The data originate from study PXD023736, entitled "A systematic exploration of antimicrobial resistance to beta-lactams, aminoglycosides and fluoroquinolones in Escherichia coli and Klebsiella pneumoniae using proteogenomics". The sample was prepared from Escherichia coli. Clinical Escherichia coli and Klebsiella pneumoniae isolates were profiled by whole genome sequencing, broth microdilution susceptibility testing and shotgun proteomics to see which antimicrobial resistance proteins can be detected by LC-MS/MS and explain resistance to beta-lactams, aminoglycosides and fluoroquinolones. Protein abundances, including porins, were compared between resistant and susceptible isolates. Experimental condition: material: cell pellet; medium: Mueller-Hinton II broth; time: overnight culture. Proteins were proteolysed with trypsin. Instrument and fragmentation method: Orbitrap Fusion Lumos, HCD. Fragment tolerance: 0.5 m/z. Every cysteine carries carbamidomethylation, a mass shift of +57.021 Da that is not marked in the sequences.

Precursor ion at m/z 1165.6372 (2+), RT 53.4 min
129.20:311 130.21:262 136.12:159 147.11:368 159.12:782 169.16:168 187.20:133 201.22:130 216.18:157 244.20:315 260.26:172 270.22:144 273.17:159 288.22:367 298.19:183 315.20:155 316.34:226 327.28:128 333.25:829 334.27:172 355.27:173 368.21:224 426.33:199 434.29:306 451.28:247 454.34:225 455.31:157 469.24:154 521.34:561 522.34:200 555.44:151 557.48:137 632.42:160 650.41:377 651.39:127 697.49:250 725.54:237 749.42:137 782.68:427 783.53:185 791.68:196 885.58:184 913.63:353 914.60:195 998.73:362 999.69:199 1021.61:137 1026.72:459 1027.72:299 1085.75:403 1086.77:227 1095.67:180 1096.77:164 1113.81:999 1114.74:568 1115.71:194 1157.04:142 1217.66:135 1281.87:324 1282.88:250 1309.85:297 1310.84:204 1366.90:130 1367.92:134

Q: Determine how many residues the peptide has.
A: A total of 22 residues.

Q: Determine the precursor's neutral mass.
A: By the relation M = (m/z − 1.00728) × 2, M is 2329.260 Da.

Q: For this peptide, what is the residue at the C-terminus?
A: That is lysine (K).

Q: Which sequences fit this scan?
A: RVVVTGLGMLSPVGNTVESTWK (99%)

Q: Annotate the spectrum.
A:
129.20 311 a1
130.21 262 n/a
136.12 159 n/a
147.11 368 y1
159.12 782 immonium W
169.16 168 n/a
187.20 133 n/a
201.22 130 n/a
216.18 157 n/a
244.20 315 n/a
260.26 172 n/a
270.22 144 n/a
273.17 159 n/a
288.22 367 n/a
298.19 183 n/a
315.20 155 y2-H2O
316.34 226 y2-NH3
327.28 128 a3
333.25 829 y2
334.27 172 n/a
355.27 173 b3
368.21 224 n/a
426.33 199 a4
434.29 306 y3
451.28 247 n/a
454.34 225 b4
455.31 157 n/a
469.24 154 n/a
521.34 561 y4
522.34 200 y4 M+1
555.44 151 b5
557.48 137 b11²⁺
632.42 160 y5-H2O
650.41 377 y5
651.39 127 y5 M+1
697.49 250 a7
725.54 237 b7
749.42 137 y6
782.68 427 b8
783.53 185 b8 M+1
791.68 196 b16²⁺
885.58 184 a9
913.63 353 b9
914.60 195 b9 M+1
998.73 362 a10
999.69 199 n/a
1021.61 137 y9
1026.72 459 b10
1027.72 299 b10 M+1
1085.75 403 n/a
1086.77 227 n/a
1095.67 180 b11-H2O
1096.77 164 n/a
1113.81 999 b11
1114.74 568 b11 M+1
1115.71 194 n/a
1157.04 142 parent-H2O²⁺
1217.66 135 y11
1281.87 324 n/a
1282.88 250 n/a
1309.85 297 b13
1310.84 204 b13 M+1
1366.90 130 b14
1367.92 134 b14 M+1